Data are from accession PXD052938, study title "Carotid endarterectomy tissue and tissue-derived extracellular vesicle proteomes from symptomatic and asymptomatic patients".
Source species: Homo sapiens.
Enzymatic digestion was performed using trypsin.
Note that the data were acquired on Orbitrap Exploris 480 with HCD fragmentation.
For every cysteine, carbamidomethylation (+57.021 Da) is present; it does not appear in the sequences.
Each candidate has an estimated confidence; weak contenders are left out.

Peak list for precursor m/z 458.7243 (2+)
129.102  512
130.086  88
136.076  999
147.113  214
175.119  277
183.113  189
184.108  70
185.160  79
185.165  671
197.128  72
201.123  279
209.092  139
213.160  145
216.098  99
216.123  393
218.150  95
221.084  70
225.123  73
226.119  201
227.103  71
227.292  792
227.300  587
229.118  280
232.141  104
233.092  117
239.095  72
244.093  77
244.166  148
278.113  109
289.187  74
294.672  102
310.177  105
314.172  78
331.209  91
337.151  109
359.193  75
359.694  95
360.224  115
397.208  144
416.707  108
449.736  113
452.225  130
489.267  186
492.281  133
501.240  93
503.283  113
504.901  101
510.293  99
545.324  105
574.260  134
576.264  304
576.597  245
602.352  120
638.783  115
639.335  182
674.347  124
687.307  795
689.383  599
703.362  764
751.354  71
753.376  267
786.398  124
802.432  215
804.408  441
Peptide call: YNELSYK (0.99)
Modified residues: none | Molecular formula: C42H61N9O14 | Calculated monoisotopic mass: 915.4338 Da | Precursor mass error: +0.3 ppm | Cleavages seen: 6 of 6 | From protein: COP9 signalosome complex subunit 4 (COPS4, Q9BT78) | Protein positions: 208-214 | Organism: Homo sapiens
Annotation: y_1-H2O 129.102, y_1-NH3 130.086, Imm-Y 136.076, y_1 147.113, b_2 278.113, y_2 310.177, y_3 397.208, y_4-H2O 492.281, y_4 510.293, y_5 639.335, y_6 753.376